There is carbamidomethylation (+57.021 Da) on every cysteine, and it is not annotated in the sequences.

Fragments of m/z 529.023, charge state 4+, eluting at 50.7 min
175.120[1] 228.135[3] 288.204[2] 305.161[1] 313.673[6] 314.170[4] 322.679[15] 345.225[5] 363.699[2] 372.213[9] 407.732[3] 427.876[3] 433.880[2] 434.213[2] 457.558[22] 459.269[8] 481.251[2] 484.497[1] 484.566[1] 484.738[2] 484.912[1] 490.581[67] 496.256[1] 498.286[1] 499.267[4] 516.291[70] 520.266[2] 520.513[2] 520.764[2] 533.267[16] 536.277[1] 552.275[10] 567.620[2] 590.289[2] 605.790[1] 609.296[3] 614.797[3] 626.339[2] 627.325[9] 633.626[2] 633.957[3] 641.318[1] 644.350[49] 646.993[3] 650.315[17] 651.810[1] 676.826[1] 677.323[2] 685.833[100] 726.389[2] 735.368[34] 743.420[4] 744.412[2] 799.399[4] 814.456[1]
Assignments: 175.120 y1; 228.135 int(VQ); 288.204 y2; 322.679 y6++; 345.225 y3; 363.699 y7-NH3++; 372.213 y7++; 407.732 y8++; 433.880 b12+++; 434.213 b12+++ 13C; 457.558 b13+++; 459.269 y4; 490.581 b14+++; 499.267 y5-NH3; 516.291 y5; 533.267 b15+++; 552.275 b16+++; 590.289 b17+++; 605.790 b11-H2O++; 609.296 b18+++; 614.797 b11++; 627.325 y6-NH3; 644.350 y6; 646.993 b19+++; 650.315 b12++; 676.826 b13-H2O++; 677.323 b13-NH3++; 685.833 b13++; 726.389 y7-NH3; 735.368 b14++; 743.420 y7; 799.399 b15++; 814.456 y8
Top hit: KDLPREGDESTAAVQGNGLR 99%
Modified residues: none
Chemical formula: C86H145N29O33
Calculated monoisotopic mass: 2112.0560 Da
Bond coverage: 9 of 19
Taxon: Mus musculus
Precursor neutral mass: 2112.063 Da

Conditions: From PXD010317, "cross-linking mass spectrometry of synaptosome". The sample originates from Mus musculus. Conditions of this sample: run type: fraction series; strain: C57BL/6; material: cerebellum; extract: synaptosome fraction; treatment: DSSO cross-linking; fraction: SCX fraction 19. The sample was digested using trypsin. The spectra come from LTQ Orbitrap Elite, and fragmentation was by CID.